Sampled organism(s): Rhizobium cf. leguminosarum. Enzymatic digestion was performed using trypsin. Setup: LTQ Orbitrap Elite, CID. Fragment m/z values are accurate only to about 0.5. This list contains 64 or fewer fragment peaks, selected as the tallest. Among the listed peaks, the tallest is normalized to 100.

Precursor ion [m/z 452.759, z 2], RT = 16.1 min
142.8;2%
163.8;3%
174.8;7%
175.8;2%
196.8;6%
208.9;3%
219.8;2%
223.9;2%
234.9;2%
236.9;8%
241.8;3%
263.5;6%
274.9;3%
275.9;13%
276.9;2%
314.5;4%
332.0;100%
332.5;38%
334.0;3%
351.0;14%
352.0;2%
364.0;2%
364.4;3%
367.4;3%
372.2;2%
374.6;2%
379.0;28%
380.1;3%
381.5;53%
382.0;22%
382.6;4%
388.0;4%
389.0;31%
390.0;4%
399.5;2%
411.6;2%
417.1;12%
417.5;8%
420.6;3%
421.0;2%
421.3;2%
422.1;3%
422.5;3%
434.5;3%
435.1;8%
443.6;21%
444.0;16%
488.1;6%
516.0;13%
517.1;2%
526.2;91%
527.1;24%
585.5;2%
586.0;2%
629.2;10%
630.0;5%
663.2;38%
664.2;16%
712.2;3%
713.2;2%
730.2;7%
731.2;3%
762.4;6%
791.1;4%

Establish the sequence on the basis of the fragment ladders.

From precursor m/z 452.759 and charge 2+, the neutral mass comes to 903.503 Da.

The y ions, taken from the C-terminus, build up from water plus a proton (19.018):
y2 275.9: +256.9 = a gap that could be A + W, or C(+57.02) + P, or E + K/Q, or R + T
y3 389.0: +113.1 = L/I
y4 526.2: +137.2 = H
y5 663.2: +137.0 = H
y6 762.4: +99.2 = V
Remaining mass between the last y ion and MH+: 142.1 = tentatively A + A

The b ions, taken from the N-terminus, build up from a proton (1.007):
b2 142.8: +141.8 = tentatively A + A
b4 379.0: +236.2 = a gap that could be H + V
b5 516.0: +137.0 = H
b6 629.2: +113.2 = L/I
b7 730.2: +101.0 = T
Step from the last b ion to MH+ less water: 156.3 = R

Result: {141.8}VHHLTR, incomplete where a mass is shown. L stands for leucine or isoleucine, which have the same mass.

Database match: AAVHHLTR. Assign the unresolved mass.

The gap of 141.8 is AA, calculated 142.074.
The whole peptide comes to 903.504 Da, against 903.503 measured.

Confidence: 99%
Peak labels: {"142.8": "b2", "223.9": "b3-H2O", "263.5": "y4^2+", "275.9": "y2", "332.0": "y5^2+", "351.0": "a4", "379.0": "b4", "380.1": "b4 M+1", "381.5": "y6^2+", "389.0": "y3", "390.0": "y3 M+1", "417.1": "y7^2+", "443.6": "p-H2O^2+", "488.1": "a5", "516.0": "b5", "517.1": "b5 M+1", "526.2": "y4", "527.1": "y4 M+1", "629.2": "b6", "630.0": "b6 M+1", "663.2": "y5", "664.2": "y5 M+1", "712.2": "b7-H2O", "730.2": "b7", "731.2": "b7 M+1", "762.4": "y6"}